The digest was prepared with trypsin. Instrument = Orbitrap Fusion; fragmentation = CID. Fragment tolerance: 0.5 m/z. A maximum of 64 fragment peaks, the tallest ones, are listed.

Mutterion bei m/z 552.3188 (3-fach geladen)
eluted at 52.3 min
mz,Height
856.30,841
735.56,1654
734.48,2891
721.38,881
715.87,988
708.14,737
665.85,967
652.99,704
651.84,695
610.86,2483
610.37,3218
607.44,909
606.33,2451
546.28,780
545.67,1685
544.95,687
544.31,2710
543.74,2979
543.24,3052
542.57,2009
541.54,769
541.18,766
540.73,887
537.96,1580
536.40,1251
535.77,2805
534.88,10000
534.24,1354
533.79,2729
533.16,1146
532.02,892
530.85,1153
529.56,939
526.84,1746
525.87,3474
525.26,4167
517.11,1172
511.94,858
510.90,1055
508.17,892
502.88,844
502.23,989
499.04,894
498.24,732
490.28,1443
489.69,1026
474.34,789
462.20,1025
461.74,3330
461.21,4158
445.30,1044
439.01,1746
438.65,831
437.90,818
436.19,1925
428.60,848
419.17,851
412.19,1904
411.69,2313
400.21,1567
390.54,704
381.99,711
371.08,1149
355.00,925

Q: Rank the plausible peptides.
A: NAKNPAIIVGAGLFNR [very high, 99%]

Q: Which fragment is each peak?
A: [(411.69, "b8 2+"), (436.19, "y3"), (461.21, "b9 2+"), (489.69, "b10 2+"), (525.26, "b5 or b11 2+"), (606.33, "y5"), (607.44, "y5 M+1"), (610.37, "b13 2+"), (734.48, "y7")]

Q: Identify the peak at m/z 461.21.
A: At m/z 461.21 the ion is b9 2+, which denotes the first 9 residues (NAKNPAIIV), charge 2+.

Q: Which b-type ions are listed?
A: b8, b9, b10 and b13.

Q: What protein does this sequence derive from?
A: NADH dehydrogenase [ubiquinone] iron-sulfur protein 1, mitochondrial (EMB1467, Q9FGI6), residues 508 to 523; number of other genes with the same peptide: 5.